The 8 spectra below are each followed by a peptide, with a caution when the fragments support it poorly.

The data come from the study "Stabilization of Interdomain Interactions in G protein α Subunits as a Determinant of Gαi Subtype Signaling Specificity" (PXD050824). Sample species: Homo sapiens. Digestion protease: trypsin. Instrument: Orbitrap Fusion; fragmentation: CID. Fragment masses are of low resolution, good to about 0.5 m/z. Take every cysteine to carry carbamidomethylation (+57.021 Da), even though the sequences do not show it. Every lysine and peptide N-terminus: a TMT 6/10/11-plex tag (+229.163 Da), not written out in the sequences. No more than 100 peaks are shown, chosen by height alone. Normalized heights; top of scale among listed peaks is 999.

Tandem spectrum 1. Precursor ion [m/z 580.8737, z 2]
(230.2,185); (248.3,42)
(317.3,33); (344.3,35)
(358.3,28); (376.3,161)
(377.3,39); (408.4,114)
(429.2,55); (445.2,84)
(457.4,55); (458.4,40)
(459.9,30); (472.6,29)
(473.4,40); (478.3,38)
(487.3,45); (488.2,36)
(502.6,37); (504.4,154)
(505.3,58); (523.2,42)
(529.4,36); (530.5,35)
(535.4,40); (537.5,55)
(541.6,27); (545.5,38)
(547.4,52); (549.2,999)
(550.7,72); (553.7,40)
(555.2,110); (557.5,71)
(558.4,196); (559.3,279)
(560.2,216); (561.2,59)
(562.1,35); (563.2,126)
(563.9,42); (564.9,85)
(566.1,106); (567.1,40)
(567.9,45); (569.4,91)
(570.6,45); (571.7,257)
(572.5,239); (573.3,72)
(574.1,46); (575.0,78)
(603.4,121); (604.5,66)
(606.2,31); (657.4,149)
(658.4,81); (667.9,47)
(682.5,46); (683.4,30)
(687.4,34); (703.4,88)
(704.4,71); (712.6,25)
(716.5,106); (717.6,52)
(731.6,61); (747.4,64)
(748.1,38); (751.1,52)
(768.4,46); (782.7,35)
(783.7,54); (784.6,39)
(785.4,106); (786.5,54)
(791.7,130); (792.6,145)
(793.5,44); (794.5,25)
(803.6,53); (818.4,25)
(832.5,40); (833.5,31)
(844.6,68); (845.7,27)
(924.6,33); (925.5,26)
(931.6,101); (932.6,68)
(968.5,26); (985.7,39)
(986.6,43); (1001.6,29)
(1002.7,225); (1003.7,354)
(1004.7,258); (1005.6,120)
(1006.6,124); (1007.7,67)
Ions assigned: no assignments
Suggested sequence: no peptide assigned

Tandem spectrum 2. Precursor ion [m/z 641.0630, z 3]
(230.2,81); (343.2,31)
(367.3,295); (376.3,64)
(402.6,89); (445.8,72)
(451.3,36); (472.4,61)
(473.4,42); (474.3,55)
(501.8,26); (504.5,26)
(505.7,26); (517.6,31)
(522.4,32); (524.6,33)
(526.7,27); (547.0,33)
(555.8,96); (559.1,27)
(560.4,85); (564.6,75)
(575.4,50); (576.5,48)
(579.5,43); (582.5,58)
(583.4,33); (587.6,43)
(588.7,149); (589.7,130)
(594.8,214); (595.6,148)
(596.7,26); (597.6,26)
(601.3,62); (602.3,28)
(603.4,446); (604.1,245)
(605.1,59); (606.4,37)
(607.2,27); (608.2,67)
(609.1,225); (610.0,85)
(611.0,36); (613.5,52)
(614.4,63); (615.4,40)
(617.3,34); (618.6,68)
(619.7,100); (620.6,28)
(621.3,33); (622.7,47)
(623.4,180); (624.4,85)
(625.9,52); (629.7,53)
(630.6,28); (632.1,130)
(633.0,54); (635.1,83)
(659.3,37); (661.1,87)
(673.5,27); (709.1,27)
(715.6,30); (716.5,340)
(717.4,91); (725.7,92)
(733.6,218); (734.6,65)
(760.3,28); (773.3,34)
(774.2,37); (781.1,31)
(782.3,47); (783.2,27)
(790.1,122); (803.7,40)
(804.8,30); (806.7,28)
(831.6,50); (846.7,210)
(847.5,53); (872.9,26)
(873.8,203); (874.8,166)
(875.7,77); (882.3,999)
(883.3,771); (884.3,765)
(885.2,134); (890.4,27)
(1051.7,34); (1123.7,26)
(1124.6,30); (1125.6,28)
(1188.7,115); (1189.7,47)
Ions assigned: no assignments
Suggested sequence: none found

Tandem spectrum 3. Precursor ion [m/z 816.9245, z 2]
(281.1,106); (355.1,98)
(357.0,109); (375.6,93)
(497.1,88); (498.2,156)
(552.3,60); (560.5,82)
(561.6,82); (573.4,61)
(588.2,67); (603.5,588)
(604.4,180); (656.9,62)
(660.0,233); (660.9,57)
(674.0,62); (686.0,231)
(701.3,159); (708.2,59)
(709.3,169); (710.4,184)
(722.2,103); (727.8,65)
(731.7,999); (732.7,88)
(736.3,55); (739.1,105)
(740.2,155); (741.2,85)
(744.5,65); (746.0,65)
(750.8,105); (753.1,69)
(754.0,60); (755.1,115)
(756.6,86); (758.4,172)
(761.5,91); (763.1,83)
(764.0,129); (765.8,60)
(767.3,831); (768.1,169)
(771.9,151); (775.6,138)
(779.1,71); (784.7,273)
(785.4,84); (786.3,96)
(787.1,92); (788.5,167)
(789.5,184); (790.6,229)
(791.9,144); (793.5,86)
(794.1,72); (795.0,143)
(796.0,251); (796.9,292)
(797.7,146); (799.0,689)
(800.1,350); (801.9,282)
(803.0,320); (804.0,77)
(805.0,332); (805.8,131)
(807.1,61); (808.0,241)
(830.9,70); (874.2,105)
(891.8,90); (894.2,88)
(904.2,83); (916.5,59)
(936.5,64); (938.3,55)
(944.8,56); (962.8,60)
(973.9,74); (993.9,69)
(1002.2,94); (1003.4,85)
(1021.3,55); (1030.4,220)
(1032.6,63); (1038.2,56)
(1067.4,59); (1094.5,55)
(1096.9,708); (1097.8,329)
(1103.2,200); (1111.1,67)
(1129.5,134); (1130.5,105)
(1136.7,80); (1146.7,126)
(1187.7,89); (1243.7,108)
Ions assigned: no assignments
Suggested sequence: no confident match

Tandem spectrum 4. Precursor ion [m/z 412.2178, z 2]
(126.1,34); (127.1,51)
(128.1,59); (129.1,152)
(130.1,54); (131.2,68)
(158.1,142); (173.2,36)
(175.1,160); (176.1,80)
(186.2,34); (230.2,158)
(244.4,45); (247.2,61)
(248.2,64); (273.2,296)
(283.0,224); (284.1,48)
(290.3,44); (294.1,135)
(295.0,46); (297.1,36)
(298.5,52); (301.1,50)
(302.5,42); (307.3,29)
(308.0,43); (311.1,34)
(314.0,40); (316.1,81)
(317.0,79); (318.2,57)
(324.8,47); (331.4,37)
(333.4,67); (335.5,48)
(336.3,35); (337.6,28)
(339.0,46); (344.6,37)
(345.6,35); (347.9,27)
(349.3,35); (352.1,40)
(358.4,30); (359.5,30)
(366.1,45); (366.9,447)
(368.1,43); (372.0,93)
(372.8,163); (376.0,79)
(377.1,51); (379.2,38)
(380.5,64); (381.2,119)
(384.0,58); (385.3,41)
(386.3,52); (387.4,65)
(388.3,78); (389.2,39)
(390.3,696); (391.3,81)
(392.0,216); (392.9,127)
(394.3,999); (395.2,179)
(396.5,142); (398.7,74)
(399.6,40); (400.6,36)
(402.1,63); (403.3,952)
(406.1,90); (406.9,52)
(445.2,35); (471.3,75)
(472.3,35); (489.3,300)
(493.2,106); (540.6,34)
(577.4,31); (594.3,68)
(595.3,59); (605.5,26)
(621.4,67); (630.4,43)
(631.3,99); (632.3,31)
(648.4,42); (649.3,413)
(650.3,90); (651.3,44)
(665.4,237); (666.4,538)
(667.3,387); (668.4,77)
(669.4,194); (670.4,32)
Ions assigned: no assignments
Suggested sequence: no confident match

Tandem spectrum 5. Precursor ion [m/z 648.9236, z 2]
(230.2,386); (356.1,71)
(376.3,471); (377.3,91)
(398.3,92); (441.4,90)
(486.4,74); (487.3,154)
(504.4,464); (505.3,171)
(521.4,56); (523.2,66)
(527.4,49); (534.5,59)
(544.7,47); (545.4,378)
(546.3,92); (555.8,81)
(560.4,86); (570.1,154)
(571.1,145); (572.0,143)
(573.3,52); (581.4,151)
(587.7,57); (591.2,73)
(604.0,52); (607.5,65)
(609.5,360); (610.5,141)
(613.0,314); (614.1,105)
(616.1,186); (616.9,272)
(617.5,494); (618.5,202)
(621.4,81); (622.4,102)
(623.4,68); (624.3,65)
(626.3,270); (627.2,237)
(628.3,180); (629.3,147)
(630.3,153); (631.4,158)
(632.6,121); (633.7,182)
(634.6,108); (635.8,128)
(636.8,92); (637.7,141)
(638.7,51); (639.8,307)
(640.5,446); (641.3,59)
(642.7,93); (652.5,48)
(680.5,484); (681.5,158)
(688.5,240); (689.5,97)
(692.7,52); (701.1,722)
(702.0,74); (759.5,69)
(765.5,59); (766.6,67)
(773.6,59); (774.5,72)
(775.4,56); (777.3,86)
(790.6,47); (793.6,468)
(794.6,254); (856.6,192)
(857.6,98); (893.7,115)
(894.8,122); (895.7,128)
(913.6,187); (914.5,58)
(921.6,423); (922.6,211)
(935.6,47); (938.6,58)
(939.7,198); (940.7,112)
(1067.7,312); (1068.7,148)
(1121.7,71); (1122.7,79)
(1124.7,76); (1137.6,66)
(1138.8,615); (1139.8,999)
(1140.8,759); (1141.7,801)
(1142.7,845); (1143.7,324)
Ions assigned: no assignments
Suggested sequence: unidentified

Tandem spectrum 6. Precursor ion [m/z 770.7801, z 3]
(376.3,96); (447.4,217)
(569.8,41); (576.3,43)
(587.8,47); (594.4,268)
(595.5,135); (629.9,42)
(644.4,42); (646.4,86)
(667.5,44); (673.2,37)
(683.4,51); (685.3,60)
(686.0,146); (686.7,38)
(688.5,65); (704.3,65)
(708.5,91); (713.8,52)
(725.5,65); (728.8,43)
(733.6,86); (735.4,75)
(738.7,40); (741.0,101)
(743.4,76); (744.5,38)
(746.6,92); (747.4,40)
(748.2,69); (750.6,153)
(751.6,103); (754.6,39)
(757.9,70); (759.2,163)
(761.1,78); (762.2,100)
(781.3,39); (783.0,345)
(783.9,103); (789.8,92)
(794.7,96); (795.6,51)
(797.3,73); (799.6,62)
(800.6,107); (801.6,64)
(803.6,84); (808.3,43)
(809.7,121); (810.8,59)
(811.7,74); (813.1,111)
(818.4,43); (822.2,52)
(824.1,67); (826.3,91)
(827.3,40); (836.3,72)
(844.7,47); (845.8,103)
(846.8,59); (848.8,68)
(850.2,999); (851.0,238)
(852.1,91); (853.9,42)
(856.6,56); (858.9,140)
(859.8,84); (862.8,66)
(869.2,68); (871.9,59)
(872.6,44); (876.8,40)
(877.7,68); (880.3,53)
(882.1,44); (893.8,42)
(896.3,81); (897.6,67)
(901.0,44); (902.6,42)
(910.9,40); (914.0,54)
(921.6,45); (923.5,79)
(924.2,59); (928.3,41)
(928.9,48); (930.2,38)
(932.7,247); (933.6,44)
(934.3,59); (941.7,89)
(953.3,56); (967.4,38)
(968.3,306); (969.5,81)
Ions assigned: 376.3 = y1 +K | 447.4 = y2 +A | 594.4 = y3 +F | 794.7 = y5 +TV | 941.7 = y6 +F | 759.2 = b12²⁺ | 809.7 = b13²⁺ +T | 932.7 = b15²⁺ +VF | 968.3 = b16²⁺ +A | 800.6 = b13-H2O²⁺ | 850.2 = b14-H2O²⁺ | 595.5 = y3 isotope | 795.6 = y5 isotope
Suggested sequence: LWISNGGLADIFTVFAK - moderate

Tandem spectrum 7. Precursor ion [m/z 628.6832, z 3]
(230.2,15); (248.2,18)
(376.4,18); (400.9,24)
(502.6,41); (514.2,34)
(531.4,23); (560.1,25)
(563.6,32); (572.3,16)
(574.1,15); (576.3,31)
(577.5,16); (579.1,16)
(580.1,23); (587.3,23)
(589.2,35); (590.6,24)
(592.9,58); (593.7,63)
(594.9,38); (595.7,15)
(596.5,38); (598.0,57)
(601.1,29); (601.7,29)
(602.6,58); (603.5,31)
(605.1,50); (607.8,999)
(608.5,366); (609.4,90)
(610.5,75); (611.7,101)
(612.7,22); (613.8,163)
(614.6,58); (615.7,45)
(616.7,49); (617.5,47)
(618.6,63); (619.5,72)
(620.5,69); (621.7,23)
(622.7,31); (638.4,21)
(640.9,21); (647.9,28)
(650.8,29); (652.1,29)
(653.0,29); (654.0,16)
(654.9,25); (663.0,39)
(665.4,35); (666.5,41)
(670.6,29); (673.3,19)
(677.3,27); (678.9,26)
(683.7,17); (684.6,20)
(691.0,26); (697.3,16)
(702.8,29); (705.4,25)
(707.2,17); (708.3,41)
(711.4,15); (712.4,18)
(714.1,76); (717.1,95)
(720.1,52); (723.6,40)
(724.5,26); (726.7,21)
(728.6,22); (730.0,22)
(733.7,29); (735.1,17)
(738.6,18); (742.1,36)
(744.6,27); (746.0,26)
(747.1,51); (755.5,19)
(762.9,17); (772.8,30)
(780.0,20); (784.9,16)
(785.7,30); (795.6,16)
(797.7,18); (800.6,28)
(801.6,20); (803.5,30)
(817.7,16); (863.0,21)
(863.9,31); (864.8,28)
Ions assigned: no assignments
Suggested sequence: none found

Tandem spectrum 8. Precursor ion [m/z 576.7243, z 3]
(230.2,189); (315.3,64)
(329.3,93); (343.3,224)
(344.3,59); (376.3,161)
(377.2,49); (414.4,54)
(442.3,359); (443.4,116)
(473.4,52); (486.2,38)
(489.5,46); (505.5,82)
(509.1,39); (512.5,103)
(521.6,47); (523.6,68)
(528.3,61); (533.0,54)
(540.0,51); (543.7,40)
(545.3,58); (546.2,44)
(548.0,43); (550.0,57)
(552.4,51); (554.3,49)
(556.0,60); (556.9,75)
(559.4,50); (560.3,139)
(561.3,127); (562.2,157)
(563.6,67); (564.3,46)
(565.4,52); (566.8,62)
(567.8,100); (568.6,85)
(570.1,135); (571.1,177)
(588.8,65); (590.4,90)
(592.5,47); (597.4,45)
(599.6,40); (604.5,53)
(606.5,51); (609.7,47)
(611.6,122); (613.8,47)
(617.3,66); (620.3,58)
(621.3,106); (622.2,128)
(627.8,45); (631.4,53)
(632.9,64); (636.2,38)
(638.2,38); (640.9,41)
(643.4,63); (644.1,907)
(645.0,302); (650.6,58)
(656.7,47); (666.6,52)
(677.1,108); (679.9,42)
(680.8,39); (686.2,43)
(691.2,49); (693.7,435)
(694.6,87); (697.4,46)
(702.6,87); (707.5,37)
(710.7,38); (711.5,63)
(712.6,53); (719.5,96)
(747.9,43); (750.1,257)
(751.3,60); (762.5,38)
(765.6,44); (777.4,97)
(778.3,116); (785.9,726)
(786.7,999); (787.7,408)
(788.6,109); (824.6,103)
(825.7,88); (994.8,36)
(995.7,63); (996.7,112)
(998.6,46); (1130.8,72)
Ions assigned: 376.3 = y1 +K | 489.5 = y2 +I | 590.4 = y3 +T | 719.5 = y4 +E | 644.1 = y7²⁺ +PLK | 693.7 = y8²⁺ +V | 343.3 = b1 +L | 442.3 = b2 +V | 505.5 = b5²⁺ +PLK | 570.1 = b6²⁺ +E | 677.1 = b8²⁺ +TI | 611.6 = b7-H2O²⁺ | 315.3 = a1 | 414.4 = a2 | 571.1 = prec-H2O³⁺ | 377.2 = y1 isotope | 443.4 = b2 isotope
Suggested sequence: LVPLKETIK - weak